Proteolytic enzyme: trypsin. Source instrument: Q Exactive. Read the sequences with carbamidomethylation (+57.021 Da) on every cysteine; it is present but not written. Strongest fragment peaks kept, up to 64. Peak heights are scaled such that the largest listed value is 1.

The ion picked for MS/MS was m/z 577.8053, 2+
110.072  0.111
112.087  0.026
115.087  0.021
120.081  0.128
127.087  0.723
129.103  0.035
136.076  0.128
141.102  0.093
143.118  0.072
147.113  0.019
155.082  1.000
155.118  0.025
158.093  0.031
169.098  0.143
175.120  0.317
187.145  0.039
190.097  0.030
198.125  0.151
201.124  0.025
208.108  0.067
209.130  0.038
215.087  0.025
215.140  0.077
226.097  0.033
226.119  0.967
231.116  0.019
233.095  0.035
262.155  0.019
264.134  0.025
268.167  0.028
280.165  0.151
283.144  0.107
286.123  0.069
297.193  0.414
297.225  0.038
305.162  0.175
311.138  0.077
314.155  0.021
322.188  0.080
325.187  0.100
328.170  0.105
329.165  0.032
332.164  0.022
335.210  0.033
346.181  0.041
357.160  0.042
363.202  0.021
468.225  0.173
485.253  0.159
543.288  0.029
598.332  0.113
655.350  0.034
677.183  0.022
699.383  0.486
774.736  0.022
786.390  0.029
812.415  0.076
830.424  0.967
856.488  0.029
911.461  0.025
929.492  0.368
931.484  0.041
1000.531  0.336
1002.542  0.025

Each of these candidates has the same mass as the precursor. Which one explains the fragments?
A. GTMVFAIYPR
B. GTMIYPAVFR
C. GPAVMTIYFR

Answer C: GPAVMTIYFR.

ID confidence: high, 99%
Interpreted peaks: {"175.12": "y1", "322.19": "y2", "485.25": "y3", "598.33": "y4", "699.38": "y5", "830.42": "y6", "929.49": "y7", "1000.53": "y8", "155.08": "b2", "226.12": "b3", "325.19": "b4", "158.09": "y1-17", "305.16": "y2-17", "468.23": "y3-17", "812.42": "y6-18", "208.11": "b3-18", "127.09": "a2", "198.13": "a3", "297.19": "a4", "141.10": "int(PA-28)", "169.10": "int(PA)", "187.15": "int(TI-28)", "215.09": "int(MT-18)", "215.14": "int(TI)", "231.12": "int(VM)", "233.10": "int(MT)", "268.17": "int(PAV)", "283.14": "int(YF-28)", "311.14": "int(YF)", "314.16": "int(VMT-18)", "328.17": "int(MTI-18)", "332.16": "int(VMT)", "346.18": "int(MTI)", "112.09": "Imm-R-17", "120.08": "Imm-F", "136.08": "Imm-Y"}